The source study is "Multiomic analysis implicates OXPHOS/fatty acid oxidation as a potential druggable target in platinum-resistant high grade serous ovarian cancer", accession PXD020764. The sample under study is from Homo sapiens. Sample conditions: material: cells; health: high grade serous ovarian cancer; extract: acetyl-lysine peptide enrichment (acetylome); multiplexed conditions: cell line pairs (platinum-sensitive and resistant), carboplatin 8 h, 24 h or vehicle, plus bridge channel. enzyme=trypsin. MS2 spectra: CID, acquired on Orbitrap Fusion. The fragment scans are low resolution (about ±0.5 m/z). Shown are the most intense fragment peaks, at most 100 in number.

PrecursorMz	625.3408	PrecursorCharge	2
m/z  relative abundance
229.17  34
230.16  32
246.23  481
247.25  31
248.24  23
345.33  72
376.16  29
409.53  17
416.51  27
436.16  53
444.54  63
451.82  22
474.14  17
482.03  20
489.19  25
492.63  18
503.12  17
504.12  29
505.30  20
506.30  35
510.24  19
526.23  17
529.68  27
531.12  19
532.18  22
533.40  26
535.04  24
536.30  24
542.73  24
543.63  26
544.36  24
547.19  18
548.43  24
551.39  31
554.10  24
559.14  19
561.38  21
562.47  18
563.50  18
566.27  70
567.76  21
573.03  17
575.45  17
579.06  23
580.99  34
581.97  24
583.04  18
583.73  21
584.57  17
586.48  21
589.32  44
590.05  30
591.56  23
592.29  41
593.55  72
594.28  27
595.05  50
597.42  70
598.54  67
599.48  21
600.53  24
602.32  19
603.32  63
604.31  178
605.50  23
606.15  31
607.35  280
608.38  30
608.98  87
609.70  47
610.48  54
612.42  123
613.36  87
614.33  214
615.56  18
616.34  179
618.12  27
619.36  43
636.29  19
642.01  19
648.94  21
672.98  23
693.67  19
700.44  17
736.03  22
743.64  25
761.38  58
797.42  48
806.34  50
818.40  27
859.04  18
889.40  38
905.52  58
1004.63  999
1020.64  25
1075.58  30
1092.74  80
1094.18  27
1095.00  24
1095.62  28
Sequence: [TMT6plex]-DVK[Acetyl]FGADAR
Posterior probability: 0.99
Modified residues: a TMT 6/10/11-plex tag on the N-terminus and acetylation on K3 | Formula: C52[13C]4H89N14[15N]O17 | Matched intensity: 43% | Backbone bonds with an ion: 7 of 8 | Species: Homo sapiens | Order not shown by the fragments: V2-K3
Fragment ions:
ion	m/z
y_2-17	229.17
y_2	246.23
b_1	345.33
y_5	489.19
a_3	586.48
b_3-17	597.42
b_3	614.33
precursor-18^2	616.34
y_6-17	619.36
b_4	761.38
b_5	818.40
b_6	889.40
y_8	905.52
b_7	1004.63
b_8	1075.58